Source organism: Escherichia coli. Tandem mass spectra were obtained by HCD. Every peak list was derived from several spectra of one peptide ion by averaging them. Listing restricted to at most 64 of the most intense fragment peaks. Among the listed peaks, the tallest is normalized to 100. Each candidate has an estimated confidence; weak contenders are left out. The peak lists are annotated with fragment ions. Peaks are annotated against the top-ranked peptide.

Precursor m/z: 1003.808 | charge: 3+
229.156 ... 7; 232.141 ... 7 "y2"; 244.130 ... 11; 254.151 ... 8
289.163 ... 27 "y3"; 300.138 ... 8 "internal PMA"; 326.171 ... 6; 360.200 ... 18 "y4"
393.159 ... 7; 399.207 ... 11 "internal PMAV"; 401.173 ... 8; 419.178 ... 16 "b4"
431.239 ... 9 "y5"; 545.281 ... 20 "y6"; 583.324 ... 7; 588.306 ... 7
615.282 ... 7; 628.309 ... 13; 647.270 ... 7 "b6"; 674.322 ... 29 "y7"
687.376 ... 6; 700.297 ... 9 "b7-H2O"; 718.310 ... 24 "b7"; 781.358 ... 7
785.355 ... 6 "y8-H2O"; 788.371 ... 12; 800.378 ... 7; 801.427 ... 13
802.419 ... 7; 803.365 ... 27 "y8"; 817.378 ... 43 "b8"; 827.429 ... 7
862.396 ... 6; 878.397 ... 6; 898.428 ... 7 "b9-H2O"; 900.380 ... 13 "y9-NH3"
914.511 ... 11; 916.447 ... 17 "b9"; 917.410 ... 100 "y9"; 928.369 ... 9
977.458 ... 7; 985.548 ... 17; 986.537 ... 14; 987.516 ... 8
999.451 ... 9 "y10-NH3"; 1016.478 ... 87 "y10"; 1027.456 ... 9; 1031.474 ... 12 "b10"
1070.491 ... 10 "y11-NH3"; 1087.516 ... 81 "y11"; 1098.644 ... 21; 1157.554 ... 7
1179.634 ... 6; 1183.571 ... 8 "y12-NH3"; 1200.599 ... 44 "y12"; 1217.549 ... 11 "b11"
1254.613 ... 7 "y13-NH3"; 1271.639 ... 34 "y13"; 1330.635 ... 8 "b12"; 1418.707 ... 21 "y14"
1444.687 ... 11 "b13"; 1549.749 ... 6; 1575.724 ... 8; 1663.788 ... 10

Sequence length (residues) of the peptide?
Residues: 28.

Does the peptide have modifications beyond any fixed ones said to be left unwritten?
Yes, modified as follows: oxidation on M14.

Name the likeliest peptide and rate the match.
TTTDPMAVVDWINM[+15.9949]FALAVNEENAAGGR
Probability correct: 99%
Also possible: none in contention

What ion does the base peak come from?
The peak at m/z 917.410 is assigned to y9, which represents the last 9 residues (NEENAAGGR), charge 1+.

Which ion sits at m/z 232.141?
m/z 232.141 corresponds to y2, i.e. the last 2 residues (GR), charge 1+.